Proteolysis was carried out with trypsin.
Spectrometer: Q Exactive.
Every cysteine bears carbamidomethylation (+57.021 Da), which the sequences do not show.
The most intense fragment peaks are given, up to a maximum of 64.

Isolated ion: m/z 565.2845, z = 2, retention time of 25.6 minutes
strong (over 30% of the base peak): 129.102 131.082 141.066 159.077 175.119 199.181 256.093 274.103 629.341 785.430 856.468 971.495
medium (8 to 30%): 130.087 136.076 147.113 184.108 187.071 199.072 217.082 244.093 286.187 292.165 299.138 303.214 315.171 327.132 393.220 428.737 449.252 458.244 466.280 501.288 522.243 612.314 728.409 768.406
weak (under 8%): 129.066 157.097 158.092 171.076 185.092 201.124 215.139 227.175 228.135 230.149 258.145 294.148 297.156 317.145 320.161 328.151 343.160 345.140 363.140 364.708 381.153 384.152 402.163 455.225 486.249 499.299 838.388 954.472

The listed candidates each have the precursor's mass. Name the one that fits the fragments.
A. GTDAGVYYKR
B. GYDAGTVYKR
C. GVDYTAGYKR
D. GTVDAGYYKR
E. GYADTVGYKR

Final answer: A, GTDAGVYYKR. The b and y ions that match come to 16 for A, 3 for B, 4 for C, 8 for D and 3 for E.

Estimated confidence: 99%
What each peak is:
- 785.430: y6
- 629.341: y4
- 175.119: y1
- 129.102: int(GV-CO)
- 256.093: b3-H2O
- 141.066: b2-H2O
- 856.468: y7
- 971.495: y8
- 159.077: b2
- 274.103: b3
- 131.082: a2
- 136.076: immonium Y
- 466.280: y3
- 728.409: y5
- 244.093: int(DAG)
- 286.187: y2-NH3
- 303.214: y2
- 612.314: y4-NH3
- 187.071: int(DA)
- 449.252: y3-NH3
- 217.082: int(TD)
- 292.165: int(YK)
- 428.737: y7++
- 199.072: int(TD-H2O)
- 327.132: b4-H2O
- 393.220: y6++
- 768.406: y6-NH3
- 158.092: y1-NH3
- 228.135: int(AGV)
- 320.161: int(GVY)
- 364.708: y5++
- 129.066: int(AG)
- 402.163: b5
- 157.097: int(GV)
- 486.249: y8++
- 345.140: b4
- 954.472: y8-NH3
- 343.160: int(DAGV)
- 384.152: b5-H2O
- 317.145: a4